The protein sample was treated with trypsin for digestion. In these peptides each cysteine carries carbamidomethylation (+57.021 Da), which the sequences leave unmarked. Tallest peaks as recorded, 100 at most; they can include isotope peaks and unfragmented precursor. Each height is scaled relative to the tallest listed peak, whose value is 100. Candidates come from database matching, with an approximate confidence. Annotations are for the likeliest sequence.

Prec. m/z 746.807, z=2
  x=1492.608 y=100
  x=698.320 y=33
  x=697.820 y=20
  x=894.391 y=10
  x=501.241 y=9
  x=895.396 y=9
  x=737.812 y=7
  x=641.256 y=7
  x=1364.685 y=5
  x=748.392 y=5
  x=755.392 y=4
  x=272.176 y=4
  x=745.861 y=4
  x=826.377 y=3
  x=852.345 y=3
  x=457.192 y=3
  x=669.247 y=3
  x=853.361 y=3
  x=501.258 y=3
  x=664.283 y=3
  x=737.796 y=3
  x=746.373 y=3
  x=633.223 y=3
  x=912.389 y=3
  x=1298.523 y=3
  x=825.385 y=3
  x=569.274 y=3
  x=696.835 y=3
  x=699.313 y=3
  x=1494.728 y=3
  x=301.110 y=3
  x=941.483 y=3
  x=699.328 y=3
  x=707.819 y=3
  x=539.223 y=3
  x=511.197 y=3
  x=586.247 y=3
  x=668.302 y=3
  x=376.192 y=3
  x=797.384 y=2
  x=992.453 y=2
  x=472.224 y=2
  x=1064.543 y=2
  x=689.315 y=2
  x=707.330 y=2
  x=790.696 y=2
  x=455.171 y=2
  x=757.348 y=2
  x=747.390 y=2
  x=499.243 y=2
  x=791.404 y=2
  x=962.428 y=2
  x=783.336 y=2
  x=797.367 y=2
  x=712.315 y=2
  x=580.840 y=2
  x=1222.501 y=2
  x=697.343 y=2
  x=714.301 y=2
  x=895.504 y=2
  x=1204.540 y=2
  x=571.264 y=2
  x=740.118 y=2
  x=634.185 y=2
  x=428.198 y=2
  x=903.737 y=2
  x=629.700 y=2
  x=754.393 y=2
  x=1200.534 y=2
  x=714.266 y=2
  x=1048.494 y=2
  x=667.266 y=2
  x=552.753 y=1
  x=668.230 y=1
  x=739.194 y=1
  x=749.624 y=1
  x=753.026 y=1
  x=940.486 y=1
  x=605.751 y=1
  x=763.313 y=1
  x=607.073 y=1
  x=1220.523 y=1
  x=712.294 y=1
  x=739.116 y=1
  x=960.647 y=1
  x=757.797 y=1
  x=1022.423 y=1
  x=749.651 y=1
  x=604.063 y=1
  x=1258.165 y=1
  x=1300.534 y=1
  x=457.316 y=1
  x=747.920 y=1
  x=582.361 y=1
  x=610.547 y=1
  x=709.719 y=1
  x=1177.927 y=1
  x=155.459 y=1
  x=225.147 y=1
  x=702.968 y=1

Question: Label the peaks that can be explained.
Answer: 501.241 (y(4)) | 668.230 (y(5)) | 852.345 (y(7)) | 1298.523 (y(10)) | 455.171 (b(4)) | 641.256 (b(5)) | 712.294 (b(6)) | 825.385 (b(7)) | 763.313 (y(6)-H2O) | 754.393 (y(7)-H3PO4) | 1200.534 (y(10)-H3PO4) | 894.391 (b(8)-H3PO4) | 1220.523 (b(11)-H3PO4) | 697.820 (precursor-H3PO4²⁺) | 737.796 (precursor-H2O²⁺) | 1492.608 (precursor) | 698.320 (precursor-H3PO4²⁺ M+1) | 895.396 (b(8)-H3PO4 M+1)

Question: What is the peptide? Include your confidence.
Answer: HGEMWAIS[+79.9663]PNDR - 0.99

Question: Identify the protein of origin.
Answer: Erbin (ERBIN, Q96RT1), residues 1053 to 1064.

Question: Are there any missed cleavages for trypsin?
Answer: No, none.

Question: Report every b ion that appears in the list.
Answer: b4, b5, b6 and b7.